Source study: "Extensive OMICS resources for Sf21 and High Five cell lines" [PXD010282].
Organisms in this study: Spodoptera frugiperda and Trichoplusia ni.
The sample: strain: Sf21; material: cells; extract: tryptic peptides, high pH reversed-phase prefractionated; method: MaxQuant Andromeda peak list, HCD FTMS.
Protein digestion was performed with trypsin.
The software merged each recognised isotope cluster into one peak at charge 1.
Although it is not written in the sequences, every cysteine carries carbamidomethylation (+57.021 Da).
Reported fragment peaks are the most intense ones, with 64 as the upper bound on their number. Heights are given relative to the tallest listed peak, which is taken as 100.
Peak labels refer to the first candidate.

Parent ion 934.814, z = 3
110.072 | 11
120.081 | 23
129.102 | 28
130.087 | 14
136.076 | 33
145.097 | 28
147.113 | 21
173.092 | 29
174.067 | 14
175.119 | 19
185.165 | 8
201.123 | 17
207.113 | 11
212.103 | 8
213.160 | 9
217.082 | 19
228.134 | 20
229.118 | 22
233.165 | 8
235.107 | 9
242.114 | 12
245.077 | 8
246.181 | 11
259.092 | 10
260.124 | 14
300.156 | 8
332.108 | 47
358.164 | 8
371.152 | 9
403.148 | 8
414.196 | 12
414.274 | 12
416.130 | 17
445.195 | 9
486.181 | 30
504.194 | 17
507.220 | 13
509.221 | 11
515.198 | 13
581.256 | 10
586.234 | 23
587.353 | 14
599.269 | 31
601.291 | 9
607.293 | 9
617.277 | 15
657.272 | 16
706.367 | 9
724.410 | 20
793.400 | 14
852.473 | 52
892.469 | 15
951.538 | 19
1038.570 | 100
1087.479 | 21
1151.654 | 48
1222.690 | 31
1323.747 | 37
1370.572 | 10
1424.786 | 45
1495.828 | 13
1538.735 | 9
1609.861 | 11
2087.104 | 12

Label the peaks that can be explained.
1038.57: y(10)+ | 852.47: y(8)+ | 1151.65: y(11)+ | 332.11: SED internal | 1424.79: y(14)+ | 1323.75: y(13)+ | 136.08: imm Y | 1222.69: y(12)+ | 599.27: b(6)-H2O+ | 486.18: b(5)-H2O+ | 173.09: b(2)+ | 129.10: y(1)-H2O+ | 145.10: a(2)+ | 229.12: DL internal | 147.11: y(1)+ | 228.13: NI internal | 724.41: y(6)+ | 951.54: y(9)+ | 217.08: SE internal | 504.19: b(5)+ | 201.12: IS internal | 617.28: b(6)+ | 260.12: b(3)+ | 587.35: y(5)+ | 130.09: y(1)-NH3+ | 1495.83: y(15)+ | 2087.10: y(21)+ | 242.11: b(3)-H2O+ | 110.07: imm H | 1609.86: y(16)+ | 246.18: y(2)+ | 207.11: AY-CO internal | 445.20: SEDL internal | 371.15: b(4)-H2O+ | 235.11: AY internal | 213.16: LV internal | 358.16: EDL internal | 185.17: LV-CO internal | 245.08: ED internal | 403.15: ASED internal

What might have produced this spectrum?
TASEDLVGVAYSNATTAISVGAHNNIVK
Match probability: 0.99